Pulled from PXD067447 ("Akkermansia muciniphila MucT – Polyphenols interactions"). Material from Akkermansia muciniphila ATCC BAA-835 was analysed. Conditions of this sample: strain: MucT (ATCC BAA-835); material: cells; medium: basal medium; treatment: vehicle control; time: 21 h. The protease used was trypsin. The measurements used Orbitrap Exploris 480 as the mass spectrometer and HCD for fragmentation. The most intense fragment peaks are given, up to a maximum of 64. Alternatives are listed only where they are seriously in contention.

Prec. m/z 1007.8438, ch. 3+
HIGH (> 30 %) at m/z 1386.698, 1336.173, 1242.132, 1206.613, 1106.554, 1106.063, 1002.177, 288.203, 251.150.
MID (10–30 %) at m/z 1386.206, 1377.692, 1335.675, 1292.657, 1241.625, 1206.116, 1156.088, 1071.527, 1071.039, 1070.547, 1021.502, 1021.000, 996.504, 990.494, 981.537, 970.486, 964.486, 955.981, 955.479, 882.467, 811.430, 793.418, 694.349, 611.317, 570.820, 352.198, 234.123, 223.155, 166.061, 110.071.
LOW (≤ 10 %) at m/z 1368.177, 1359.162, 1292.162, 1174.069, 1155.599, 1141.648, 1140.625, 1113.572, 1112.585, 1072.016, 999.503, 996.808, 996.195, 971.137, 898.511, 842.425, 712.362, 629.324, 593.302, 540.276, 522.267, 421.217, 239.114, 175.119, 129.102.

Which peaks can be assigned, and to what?
175.12 y1
288.20 y2
629.32 y5
898.51 y7
1140.63 y9
570.82 y9^2
842.43 y14^2
955.48 y16^2
1021.00 y17^2
1070.55 y18^2
1106.06 y19^2
1155.60 y20^2
1206.12 y21^2
1241.63 y22^2
1292.16 y23^2
1335.68 y24^2
1386.21 y25^2
251.15 b2
352.20 b3
540.28 b5
611.32 b6
712.36 b7
811.43 b8
882.47 b9
981.54 b10
1112.59 b11
1377.69 y25-NH3^2
421.22 b4-H2O
522.27 b5-H2O
593.30 b6-H2O
694.35 b7-H2O
793.42 b8-H2O
1359.16 b25-NH3^2
223.16 a2
1002.18 precursor-NH3^3
239.11 int(HT)
110.07 immonium H
955.98 y16^2 isotope
1021.50 y17^2 isotope
1242.13 y22^2 isotope

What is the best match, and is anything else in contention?
IHTSTATVAVMPEAEEVDIEIRPEDLR
Confidence: 99%

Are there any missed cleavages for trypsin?
None were missed.

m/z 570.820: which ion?
The peak at m/z 570.820 is the ion y9^2, which here means the last 9 residues (IEIRPEDLR), charge 2+.

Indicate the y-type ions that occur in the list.
y1, y2, y5, y7, y9, y14, y16, y17, y18, y19, y20, y21, y22, y23, y24 and y25.